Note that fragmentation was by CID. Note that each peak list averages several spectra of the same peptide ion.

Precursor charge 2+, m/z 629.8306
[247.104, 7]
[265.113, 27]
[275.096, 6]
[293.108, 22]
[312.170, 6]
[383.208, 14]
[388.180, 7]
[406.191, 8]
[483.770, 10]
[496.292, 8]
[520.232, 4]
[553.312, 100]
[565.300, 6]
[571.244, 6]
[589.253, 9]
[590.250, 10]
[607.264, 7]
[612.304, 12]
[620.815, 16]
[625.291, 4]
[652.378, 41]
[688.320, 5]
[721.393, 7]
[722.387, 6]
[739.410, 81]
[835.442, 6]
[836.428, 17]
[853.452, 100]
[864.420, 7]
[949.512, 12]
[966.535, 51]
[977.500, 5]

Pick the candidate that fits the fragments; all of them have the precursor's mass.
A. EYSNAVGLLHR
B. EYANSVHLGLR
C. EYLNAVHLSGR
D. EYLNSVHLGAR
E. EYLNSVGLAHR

E
Totals of matched b and y ions: 5 for A, 4 for B, 8 for C, 11 for D and 14 for E.

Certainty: very high
Assignments: 312.170 y2+, 383.208 y3+, 496.292 y4+, 553.312 y5+, 652.378 y6+, 739.410 y7+, 853.452 y8+, 966.535 y9+, 483.770 y9++, 565.300 y10++, 293.108 b2+, 406.191 b3+, 520.232 b4+, 607.264 b5+, 721.393 y7-H2O+, 722.387 y7-NH3+, 835.442 y8-H2O+, 836.428 y8-NH3+, 949.512 y9-NH3+, 275.096 b2-H2O+, 388.180 b3-H2O+, 589.253 b5-H2O+, 688.320 b6-H2O+, 265.113 a2+, 620.815 prec-H2O++